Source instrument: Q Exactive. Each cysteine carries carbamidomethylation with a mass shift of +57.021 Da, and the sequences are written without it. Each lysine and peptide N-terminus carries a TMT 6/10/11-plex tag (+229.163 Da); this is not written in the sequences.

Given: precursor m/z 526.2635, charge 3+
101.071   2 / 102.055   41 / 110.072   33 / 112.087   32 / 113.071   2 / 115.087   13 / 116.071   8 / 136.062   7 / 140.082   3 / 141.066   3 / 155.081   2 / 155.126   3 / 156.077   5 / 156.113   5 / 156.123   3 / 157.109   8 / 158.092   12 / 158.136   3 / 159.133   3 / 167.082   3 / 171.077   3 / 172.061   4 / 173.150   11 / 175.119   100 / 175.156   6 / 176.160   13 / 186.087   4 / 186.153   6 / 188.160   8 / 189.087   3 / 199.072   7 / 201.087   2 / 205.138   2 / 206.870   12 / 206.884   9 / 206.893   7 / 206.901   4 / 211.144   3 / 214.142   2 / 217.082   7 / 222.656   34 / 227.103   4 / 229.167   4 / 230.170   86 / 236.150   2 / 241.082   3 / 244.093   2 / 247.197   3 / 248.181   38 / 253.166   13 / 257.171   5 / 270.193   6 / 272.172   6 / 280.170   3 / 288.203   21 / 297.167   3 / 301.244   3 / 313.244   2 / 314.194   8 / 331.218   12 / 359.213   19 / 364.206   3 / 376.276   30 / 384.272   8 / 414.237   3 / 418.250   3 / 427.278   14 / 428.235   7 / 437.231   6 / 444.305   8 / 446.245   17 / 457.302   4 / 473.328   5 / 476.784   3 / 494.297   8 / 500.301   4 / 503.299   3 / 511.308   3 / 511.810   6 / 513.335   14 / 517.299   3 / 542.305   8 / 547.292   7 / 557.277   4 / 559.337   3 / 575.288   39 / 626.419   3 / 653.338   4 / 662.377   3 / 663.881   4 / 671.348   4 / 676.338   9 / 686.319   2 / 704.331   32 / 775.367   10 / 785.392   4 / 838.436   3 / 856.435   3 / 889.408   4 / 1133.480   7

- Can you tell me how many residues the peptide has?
  A total of 11 residues.

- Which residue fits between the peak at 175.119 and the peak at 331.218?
  Peak-to-peak difference 156.099; matches arginine (R), residue mass 156.101.

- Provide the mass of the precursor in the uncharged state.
  1575.769 Da, where the mass equals 3 times (m/z − 1.00728).

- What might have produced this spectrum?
  ESEEANEDLRR
Confidence: confident, 99%

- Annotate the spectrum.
  102.055: E immonium; 112.087: R-NH3 immonium; 157.109: y1-H2O; 158.092: y1-NH3; 175.119: y1; 214.142: y3-NH3++; 222.656: y3++; 230.170: tag ion; 280.170: y4++; 314.194: y2-NH3; 331.218: y2; 359.213: b1; 418.250: a2; 427.278: y3-NH3; 428.235: b2-H2O; 437.231: y7++; 444.305: y3; 446.245: b2; 542.305: y4-NH3; 547.292: a3; 557.277: b3-H2O; 559.337: y4; 575.288: b3; 671.348: y5-NH3; 676.338: a4; 686.319: b4-H2O; 704.331: b4; 775.367: b5; 785.392: y6-NH3; 856.435: y7-NH3; 889.408: b6; 1133.480: b8

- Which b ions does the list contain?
  b1, b2, b3, b4, b5, b6 and b8.

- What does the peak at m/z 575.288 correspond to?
  m/z: 575.288 | Ion: b3 | Description: the first 3 residues (ESE), charge 1+

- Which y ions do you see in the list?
  y1, y2, y3, y4 and y7.